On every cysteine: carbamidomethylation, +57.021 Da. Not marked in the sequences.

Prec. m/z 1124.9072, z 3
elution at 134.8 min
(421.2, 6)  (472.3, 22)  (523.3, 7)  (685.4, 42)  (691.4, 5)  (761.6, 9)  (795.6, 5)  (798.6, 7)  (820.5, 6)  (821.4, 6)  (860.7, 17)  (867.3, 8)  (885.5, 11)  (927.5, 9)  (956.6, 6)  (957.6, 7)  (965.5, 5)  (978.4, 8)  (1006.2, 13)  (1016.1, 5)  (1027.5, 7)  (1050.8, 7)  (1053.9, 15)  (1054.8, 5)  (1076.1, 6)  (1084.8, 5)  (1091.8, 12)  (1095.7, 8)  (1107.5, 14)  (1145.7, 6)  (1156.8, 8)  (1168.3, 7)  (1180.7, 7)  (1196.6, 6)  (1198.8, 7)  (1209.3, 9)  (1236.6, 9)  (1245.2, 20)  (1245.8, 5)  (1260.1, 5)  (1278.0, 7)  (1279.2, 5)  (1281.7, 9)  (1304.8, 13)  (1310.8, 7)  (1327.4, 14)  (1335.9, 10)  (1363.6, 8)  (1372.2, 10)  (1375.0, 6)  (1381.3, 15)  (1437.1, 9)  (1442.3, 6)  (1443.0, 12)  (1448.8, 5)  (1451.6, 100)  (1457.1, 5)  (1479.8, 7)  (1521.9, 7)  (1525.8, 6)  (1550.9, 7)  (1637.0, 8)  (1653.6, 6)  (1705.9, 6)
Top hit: ANSNLLN(deam)GVTVDYYGAPTPVQQLASINVPEAR - 0.75; alternatively ANSN(deam)LLNGVTVDYYGAPTPVQQLASINVPEAR - 0.10; alternatively AN(deam)SNLLNGVTVDYYGAPTPVQQLASINVPEAR - 0.05
The fragments leave the site open.
From protein: Ribosome-recycling factor (frr, A6QGF9) | Organism: Staphylococcus aureus
Peak identities, assuming the first:
y4 472.3
y6 +NV 685.4
y7 +I 798.6
y8 +S 885.5
y9 +A 956.6
y14 1521.9
y14++ 761.6
y16++ +PT 860.7
y19++ +YGA 1006.2
y27++ 1437.1
y29++ +NL 1550.9
b11 1084.8
b14 +DYY 1525.8
b23++ 1209.3
b28++ 1451.6
y11-NH3 1180.7
b26-H2O++ 1335.9
b28-H2O++ 1442.3
a10 957.6

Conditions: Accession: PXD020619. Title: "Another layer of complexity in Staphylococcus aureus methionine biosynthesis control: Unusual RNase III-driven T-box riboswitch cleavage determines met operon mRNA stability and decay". The specimen is from Staphylococcus aureus subsp. aureus str. Newman. Protein cleavage by trypsin. Which fragmentation method? CID. The fragment scans are low resolution (about ±0.5 m/z).